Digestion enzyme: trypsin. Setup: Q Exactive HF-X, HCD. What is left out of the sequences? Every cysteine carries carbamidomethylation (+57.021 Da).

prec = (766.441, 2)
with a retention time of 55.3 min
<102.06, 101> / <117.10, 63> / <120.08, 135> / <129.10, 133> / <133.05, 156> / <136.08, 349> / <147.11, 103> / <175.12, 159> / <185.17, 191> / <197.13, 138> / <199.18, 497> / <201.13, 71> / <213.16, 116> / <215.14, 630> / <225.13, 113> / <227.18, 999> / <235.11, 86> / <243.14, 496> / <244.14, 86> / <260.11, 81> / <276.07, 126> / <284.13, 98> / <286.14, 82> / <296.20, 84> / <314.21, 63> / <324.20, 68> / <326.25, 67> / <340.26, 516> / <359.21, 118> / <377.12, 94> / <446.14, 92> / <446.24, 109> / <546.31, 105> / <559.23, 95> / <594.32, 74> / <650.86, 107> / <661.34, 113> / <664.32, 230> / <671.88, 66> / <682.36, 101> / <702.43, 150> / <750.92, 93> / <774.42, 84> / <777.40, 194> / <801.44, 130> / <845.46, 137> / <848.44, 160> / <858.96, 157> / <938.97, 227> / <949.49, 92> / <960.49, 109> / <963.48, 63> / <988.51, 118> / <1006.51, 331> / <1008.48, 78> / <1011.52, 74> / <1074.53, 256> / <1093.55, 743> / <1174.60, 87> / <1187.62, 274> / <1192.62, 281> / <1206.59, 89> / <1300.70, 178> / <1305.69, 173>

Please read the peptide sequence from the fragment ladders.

From precursor m/z 766.441 and charge 2+, the neutral mass comes to 1530.867 Da.

y fragments, read from the C-terminus, starting with one water and one proton (19.018):
y1 175.12: +156.10 = R
y3 359.21: +184.09 = a gap, perhaps P + S
y4 446.24: +87.03 = S
y6 664.32: +218.08 = a gap, perhaps A + M(+15.99), or M + S
y7 777.40: +113.08 = L/I
y8 848.44: +71.04 = A
y9 949.49: +101.05 = T
y10 1006.51: +57.02 = G
y11 1093.55: +87.04 = S
y12 1192.62: +99.07 = V
y13 1305.69: +113.07 = L/I
Between the last y ion and the whole peptide (MH+): 226.18 = perhaps L/I + L/I

Start at 1.007 (a proton) and follow the b series from the N-terminus:
b2 227.18: +226.17 = perhaps L/I + L/I
b3 340.26: +113.08 = L/I

Reading, N- to C-terminus: <226.17>LVSGTAL<218.08>S<184.09>R (unresolved stretches are given as masses). Each L may be isoleucine.

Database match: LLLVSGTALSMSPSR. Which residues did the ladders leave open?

LL accounts for the 226.17 gap (calc. 226.168).
SM accounts for the 218.08 gap (calc. 218.073).
PS accounts for the 184.09 gap (calc. 184.085).
Total: 1530.844 Da calculated, 1530.867 Da from the precursor.

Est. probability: 99%
Matched peaks: 227.18 b2, 1093.55 y11, 340.26 b3, 199.18 a2, 1006.51 y10, 1192.62 y12, 664.32 y6, 777.40 y7, 185.17 int. LV-CO, 1305.69 y13, 848.44 y8, 175.12 y1, 988.51 y10-H2O, 359.21 y3, 213.16 int. LV, 446.24 y4, 949.49 y9, 1174.60 y12-H2O, 201.13 int. LS, 326.25 int. LLV